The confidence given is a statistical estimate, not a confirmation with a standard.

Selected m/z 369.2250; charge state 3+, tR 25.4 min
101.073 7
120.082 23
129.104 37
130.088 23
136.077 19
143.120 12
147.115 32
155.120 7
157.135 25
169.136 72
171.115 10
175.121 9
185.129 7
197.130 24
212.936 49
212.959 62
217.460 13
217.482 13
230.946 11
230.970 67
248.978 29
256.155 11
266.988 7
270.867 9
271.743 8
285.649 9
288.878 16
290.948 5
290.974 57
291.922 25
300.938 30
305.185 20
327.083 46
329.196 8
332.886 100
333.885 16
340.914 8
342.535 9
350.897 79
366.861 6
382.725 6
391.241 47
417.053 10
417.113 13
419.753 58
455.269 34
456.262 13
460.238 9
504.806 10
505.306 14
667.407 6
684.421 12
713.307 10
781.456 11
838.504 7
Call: PVAGPGNRPLK
Match confidence: near certain, 99%
Mods: none | Chemical formula: C49H84N16O13 | Precursor error: +11.6 ppm | Explained intensity: 28% | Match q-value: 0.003 | Order not shown by the fragments: G6-L10
Peak assignments:
101.073 7 = unassigned
120.082 23 = unassigned
129.104 37 = y1-H2O
130.088 23 = y1-NH3
136.077 19 = unassigned
143.120 12 = unassigned
147.115 32 = y1
155.120 7 = unassigned
157.135 25 = unassigned
169.136 72 = a2
171.115 10 = unassigned
175.121 9 = unassigned
185.129 7 = unassigned
197.130 24 = b2
212.936 49 = unassigned
212.959 62 = unassigned
217.460 13 = unassigned
217.482 13 = unassigned
230.946 11 = unassigned
230.970 67 = unassigned
248.978 29 = unassigned
256.155 11 = unassigned
266.988 7 = unassigned
270.867 9 = unassigned
271.743 8 = unassigned
285.649 9 = unassigned
288.878 16 = unassigned
290.948 5 = unassigned
290.974 57 = unassigned
291.922 25 = unassigned
300.938 30 = unassigned
305.185 20 = unassigned
327.083 46 = unassigned
329.196 8 = unassigned
332.886 100 = unassigned
333.885 16 = unassigned
340.914 8 = unassigned
342.535 9 = unassigned
350.897 79 = unassigned
366.861 6 = unassigned
382.725 6 = y7-NH3^2
391.241 47 = y7^2
417.053 10 = unassigned
417.113 13 = unassigned
419.753 58 = y8^2
455.269 34 = y9^2
456.262 13 = unassigned
460.238 9 = unassigned
504.806 10 = y10^2
505.306 14 = unassigned
667.407 6 = unassigned
684.421 12 = y6
713.307 10 = unassigned
781.456 11 = unassigned
838.504 7 = y8

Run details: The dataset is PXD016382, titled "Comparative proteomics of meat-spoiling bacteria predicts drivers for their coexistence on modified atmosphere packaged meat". The peptides result from digestion with trypsin. Setup: Q Exactive HF-X, HCD.